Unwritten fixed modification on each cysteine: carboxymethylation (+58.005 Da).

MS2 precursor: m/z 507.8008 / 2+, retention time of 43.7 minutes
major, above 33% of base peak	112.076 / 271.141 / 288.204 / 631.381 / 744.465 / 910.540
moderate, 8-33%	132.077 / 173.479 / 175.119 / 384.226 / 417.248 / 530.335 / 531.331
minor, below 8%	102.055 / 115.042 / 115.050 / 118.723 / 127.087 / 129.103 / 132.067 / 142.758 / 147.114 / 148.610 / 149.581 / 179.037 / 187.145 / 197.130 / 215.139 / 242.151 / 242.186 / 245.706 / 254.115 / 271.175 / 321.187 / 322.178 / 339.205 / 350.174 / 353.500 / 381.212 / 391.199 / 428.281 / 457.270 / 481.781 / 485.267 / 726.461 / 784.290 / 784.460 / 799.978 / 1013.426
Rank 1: NK(fo)LTIEIR
P(correct): 0.75
Other candidates: (fo)-NKLTIEIR - 0.15
Same sequence; the site is what is uncertain.
Protein: Paramyosin (MEDL_24660, A0A8S3RM96)
Residues: 345-352
Protein's organism: Mytilus edulis
Fragment ions under the best match: 102.06 -> E immonium, 175.12 -> y1, 187.15 -> internal LT-CO, 197.13 -> internal LT-H2O, 215.14 -> internal LT, 254.12 -> b2-NH3, 271.14 -> b2, 271.18 -> y2-NH3, 288.20 -> y2, 384.23 -> b3, 417.25 -> y3, 457.27 -> internal LTIE, 530.34 -> y4, 631.38 -> y5, 726.46 -> y6-H2O, 744.47 -> y6

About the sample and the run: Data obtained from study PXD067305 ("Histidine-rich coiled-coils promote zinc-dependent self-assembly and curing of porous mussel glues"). The sample derives from Mytilus edulis. The proteins underwent trypsin digestion. The mass spectrometer used for acquisition was Orbitrap Fusion.